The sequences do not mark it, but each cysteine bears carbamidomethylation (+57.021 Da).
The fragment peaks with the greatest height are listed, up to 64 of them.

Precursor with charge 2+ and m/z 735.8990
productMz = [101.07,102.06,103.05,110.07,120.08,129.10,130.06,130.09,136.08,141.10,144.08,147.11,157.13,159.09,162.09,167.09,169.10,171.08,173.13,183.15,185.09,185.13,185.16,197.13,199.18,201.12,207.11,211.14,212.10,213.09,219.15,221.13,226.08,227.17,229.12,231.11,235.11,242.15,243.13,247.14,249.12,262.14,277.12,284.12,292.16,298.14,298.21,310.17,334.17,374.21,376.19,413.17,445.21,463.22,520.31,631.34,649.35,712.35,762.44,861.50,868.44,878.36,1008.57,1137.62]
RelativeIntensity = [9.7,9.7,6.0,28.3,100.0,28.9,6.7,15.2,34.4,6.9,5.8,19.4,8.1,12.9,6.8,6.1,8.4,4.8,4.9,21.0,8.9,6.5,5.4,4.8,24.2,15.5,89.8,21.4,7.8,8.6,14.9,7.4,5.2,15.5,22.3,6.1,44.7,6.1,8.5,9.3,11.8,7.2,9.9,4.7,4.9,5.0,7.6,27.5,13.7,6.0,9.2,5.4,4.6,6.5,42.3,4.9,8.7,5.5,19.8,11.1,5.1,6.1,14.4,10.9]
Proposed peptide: SFVEFVLEPLYK (prob. 99%)
Modified residues: none | Elemental formula: C73H107N13O19 | Monoisotopic mass: 1469.7806 Da | Mass error: +1.9 ppm | Matched intensity: 71% | Cleavages seen: 9 of 11 | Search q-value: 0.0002 | Neutral mass: 1469.783 Da | Stretches of unproven order: S1-F2, P9-L10
Peak annotations: imm. E = 102.06, imm. F = 120.08, y1-18 = 129.10, y1-17 = 130.09, imm. Y = 136.08, y1 = 147.11, internal-PL-28 = 183.15, internal-VE-28 = 201.12, a2 = 207.11, internal-PL = 211.14, internal-FV-28 = 219.15, internal-VE = 229.12, b2 = 235.11, internal-LE = 243.13, internal-FV = 247.14, internal-EF-28 = 249.12, internal-EF = 277.12, y2-18 = 292.16, y2 = 310.17, b3 = 334.17, internal-PLY = 374.21, internal-FVE = 376.19, b4-18 = 445.21, b4 = 463.22, y4 = 520.31, y5-18 = 631.34, y5 = 649.35, y6 = 762.44, y7 = 861.50, y8 = 1008.57, y9 = 1137.62

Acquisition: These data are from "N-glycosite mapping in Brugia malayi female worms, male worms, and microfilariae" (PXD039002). The origin of the sample is Brugia malayi. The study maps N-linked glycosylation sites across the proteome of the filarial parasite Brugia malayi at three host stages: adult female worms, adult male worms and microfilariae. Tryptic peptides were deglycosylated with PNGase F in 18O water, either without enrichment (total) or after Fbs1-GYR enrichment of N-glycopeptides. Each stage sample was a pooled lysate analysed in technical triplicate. Sample conditions: material: microfilariae; time: microfilariae; treatment: PNGase F deglycosylation in 18O water; extract: total tryptic peptides (no enrichment). Proteins were digested with trypsin. Fragment spectra were generated by HCD and measured on Q Exactive.